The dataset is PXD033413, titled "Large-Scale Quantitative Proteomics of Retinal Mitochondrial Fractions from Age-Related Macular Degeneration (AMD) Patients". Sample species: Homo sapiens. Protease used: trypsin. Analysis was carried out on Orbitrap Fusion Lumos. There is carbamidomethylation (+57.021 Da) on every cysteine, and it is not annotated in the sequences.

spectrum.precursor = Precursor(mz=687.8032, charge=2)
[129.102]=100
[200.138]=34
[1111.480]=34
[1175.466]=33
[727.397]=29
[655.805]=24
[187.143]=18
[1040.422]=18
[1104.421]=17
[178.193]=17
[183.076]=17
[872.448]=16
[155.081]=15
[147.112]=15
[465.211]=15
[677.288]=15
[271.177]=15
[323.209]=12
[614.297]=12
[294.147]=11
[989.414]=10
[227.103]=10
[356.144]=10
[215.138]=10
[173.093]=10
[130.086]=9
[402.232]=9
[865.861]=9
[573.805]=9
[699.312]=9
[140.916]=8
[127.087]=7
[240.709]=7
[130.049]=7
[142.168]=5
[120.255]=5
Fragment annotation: 129.102: y1-18, 200.138: b2, 1175.466: y10, 655.805: prec-64^2+, 1104.421: y9, 147.112: y1, 271.177: b3, 294.147: y2, 130.086: y1-17, 402.232: y4-64
Ranking: {"AKADAECYTAM(ox)K": "90%"}
Elemental formula: C56H91N15O21S2
Calculated monoisotopic mass: 1373.5955 Da
Precursor error: -2.7 ppm
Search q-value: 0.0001
From protein: Erlin-2 (ERLIN2, O94905)
Protein positions: 256-267
Measured neutral mass: 1373.592 Da